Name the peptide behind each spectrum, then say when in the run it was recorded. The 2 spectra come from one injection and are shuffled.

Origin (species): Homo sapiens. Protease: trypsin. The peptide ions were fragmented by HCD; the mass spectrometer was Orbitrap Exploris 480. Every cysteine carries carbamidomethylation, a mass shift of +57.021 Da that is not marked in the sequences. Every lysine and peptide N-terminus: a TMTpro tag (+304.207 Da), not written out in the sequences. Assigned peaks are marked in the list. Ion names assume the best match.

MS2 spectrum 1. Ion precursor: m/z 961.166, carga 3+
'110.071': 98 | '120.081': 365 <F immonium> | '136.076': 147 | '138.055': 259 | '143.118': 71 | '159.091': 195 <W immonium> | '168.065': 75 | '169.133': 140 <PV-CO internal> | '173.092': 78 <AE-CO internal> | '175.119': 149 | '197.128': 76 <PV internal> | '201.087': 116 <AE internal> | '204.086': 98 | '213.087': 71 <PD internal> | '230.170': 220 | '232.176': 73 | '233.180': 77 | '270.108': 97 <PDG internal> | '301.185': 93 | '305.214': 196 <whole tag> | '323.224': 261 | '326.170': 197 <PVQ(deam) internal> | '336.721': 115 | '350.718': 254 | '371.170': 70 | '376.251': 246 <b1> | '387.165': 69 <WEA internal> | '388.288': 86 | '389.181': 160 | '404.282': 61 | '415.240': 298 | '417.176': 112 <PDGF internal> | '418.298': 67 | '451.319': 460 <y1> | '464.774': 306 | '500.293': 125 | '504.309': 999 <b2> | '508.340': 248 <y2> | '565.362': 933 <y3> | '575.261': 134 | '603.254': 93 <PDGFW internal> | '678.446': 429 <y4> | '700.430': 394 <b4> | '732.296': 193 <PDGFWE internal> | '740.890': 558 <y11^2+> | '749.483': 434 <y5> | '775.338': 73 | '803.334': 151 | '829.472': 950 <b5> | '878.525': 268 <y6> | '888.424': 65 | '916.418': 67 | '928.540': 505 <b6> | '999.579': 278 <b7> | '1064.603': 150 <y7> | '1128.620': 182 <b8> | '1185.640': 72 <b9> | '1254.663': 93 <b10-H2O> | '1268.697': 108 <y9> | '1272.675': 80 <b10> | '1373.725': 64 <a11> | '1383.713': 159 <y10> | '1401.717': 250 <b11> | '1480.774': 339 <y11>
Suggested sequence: AQPVQ(deam)VAEGSEPDGFWEALGGK, very high
Recorded at 98.8 min

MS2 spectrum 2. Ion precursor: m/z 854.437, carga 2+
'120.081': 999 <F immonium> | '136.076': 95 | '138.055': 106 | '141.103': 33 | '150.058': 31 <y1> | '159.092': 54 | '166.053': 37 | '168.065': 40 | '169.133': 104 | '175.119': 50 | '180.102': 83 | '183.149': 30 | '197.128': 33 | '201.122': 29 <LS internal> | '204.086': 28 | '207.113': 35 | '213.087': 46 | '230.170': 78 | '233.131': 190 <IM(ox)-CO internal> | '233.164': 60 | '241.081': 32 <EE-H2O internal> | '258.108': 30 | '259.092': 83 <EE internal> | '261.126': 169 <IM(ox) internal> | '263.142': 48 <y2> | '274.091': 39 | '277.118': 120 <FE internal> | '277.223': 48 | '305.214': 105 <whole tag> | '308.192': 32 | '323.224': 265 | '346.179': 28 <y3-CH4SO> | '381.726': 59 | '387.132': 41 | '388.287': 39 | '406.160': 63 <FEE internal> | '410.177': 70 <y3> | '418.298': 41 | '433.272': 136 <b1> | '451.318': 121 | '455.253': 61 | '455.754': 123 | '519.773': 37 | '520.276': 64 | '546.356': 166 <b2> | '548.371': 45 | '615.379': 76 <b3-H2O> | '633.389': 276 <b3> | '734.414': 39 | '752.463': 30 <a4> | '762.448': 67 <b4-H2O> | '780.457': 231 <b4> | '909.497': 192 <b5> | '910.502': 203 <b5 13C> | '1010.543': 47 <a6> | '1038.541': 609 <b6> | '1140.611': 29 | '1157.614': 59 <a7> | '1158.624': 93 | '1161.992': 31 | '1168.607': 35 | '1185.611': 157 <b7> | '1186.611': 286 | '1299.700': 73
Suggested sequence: QLSFEEFIM(ox)LM, very high
Recorded at 107.5 min